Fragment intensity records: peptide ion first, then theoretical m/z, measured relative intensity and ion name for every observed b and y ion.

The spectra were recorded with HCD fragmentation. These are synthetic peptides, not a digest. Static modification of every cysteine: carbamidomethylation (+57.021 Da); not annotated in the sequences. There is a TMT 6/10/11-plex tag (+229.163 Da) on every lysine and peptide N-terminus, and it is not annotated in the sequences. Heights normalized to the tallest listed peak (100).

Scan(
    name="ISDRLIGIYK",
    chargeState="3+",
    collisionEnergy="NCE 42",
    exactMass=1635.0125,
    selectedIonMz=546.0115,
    moz=[270.173, 343.254, 351.211, 376.276, 407.753, 430.286, 464.295, 492.806, 539.339, 545.313, 546.361, 549.348, 603.874, 630.879, 647.390, 652.423, 701.414, 709.445, 822.529, 935.613, 984.604, 1097.688],
    i=[1, 20, 32, 45, 4, 12, 2, 8, 61, 33, 100, 7, 1, 3, 10, 10, 2, 46, 12, 9, 2, 2],
    ann=["y2++", "b1", "b4++", "y1", "b5++", "b2", "b6++", "b7++", "y2", "b3", "y7++", "b8++", "y8++", "b9++", "y9++", "y3", "b4", "y4", "y5", "y6", "b7", "b8"]
)

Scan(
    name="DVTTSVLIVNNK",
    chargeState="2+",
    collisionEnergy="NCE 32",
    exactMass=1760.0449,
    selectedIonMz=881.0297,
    moz=[345.197, 376.276, 444.266, 490.319, 545.313, 604.362, 646.361, 703.430, 733.393, 816.514, 832.461, 929.598, 945.545, 1028.667, 1058.630, 1115.699, 1157.698, 1216.746, 1271.741, 1317.794, 1385.784, 1416.862],
    i=[81, 41, 63, 40, 49, 98, 35, 98, 53, 63, 77, 70, 100, 21, 64, 28, 31, 22, 10, 28, 5, 13],
    ann=["b1", "y1", "b2", "y2", "b3", "y3", "b4", "y4", "b5", "y5", "b6", "y6", "b7", "y7", "b8", "y8", "b9", "y9", "b10", "y10", "b11", "y11"]
)

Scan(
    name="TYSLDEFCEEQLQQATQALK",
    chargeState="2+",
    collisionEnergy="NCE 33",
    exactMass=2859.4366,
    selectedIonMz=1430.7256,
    moz=[331.218, 376.276, 489.360, 494.281, 560.397, 581.313, 688.456, 694.397, 789.503, 809.424, 860.540, 938.467, 988.599, 1085.535, 1116.657, 1229.741, 1245.566, 1357.800, 1374.609, 1486.843, 1503.651, 1615.885, 1631.710, 1744.794, 1775.916, 1872.852, 1922.984],
    i=[26, 100, 47, 25, 51, 28, 34, 22, 46, 94, 44, 39, 34, 26, 30, 17, 9, 13, 14, 9, 14, 5, 9, 6, 3, 4, 2],
    ann=["b1", "y1", "y2", "b2", "y3", "b3", "y4", "b4", "y5", "b5", "y6", "b6", "y7", "b7", "y8", "y9", "b8", "y10", "b9", "y11", "b10", "y12", "b11", "b12", "y13", "b13", "y14"]
)

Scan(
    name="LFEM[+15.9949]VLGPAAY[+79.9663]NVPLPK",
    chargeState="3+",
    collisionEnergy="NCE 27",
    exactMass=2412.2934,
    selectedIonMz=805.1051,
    moz=[237.168, 342.236, 376.276, 391.771, 473.328, 586.413, 619.365, 683.465, 689.870, 718.381, 766.401, 782.534, 865.469, 896.577, 978.553, 1035.575, 1139.606, 1203.665, 1274.702, 1730.843],
    i=[3, 14, 3, 1, 45, 3, 1, 100, 4, 3, 3, 3, 11, 3, 26, 14, 1, 9, 3, 4],
    ann=["y2++", "y4++", "y1", "y5++", "y2", "y3", "b3", "y4", "y10++", "y11++", "b4", "y5", "b5", "y6", "b6", "b7", "y7", "b9", "b10", "b13"]
)

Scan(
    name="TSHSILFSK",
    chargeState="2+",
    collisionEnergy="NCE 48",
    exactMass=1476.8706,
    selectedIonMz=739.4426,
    moz=[321.674, 331.218, 376.276, 418.250, 463.308, 555.309, 610.376, 642.341, 723.460, 755.425, 836.544, 868.509, 923.576, 1015.577],
    i=[9, 75, 45, 76, 51, 65, 39, 100, 27, 27, 6, 13, 11, 6],
    ann=["b4++", "b1", "y1", "b2", "y2", "b3", "y3", "b4", "y4", "b5", "y5", "b6", "y6", "b7"]
)